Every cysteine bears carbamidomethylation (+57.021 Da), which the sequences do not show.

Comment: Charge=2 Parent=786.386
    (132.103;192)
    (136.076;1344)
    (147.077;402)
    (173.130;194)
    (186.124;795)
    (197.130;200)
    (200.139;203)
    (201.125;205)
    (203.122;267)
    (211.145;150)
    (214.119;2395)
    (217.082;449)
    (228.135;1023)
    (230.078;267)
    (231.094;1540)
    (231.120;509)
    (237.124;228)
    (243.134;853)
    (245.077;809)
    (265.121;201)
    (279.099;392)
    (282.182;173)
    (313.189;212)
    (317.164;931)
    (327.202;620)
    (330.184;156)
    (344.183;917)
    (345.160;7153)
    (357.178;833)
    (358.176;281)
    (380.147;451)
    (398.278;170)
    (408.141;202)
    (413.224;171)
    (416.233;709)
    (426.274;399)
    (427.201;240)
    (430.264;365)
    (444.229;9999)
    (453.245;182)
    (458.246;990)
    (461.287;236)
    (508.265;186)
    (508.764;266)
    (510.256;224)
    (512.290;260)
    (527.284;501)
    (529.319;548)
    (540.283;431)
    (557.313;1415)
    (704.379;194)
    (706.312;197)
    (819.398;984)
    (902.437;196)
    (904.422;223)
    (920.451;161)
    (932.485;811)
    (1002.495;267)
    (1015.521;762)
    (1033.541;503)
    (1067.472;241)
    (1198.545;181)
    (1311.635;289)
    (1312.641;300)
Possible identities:
  IPIHNEDITYDEL (99%)
PTMs: none | Molecular formula: C70H106N16O25 | Theoretical neutral mass: 1570.7515 Da | Cleavages seen: 8 of 12 | Species: Danio rerio | Termini: one end was not made by the enzyme | Order taken from the database: I1-P2, I3-H4, N5-E6, Y10-D11
Annotated peaks: 557.313 -> b(5)-H2O, 136.076 -> immonium Y, 819.398 -> b(7), 344.183 -> b(6)-NH3^2, 243.134 -> y(2)-H2O, 932.485 -> b(8), 1015.521 -> b(9)-H2O, 1033.541 -> b(9), 1312.641 -> b(11) 13C, 1311.635 -> b(11), 508.764 -> b(9)-NH3^2, 461.287 -> b(4), 704.379 -> b(6), 132.103 -> y(1), 508.265 -> b(9)-H2O^2, 211.145 -> b(2)

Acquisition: The sample was sourced from Danio rerio. Zebrafish carrying CRISPR knockout alleles of naa80, the actin N-terminal acetyltransferase, were used to test whether Naa80 acetylates actins in vivo. Skeletal muscle, heart and gut from wild-type, heterozygous and homozygous (two allele) adult fish were analysed by shotgun proteomics to read actin N-terminal acetylation status. Conditions of this sample: material: gut; genotype: wild type. The digesting enzyme was trypsin. Mass spectrometer: Orbitrap Exploris 480. Fragmentation method: HCD.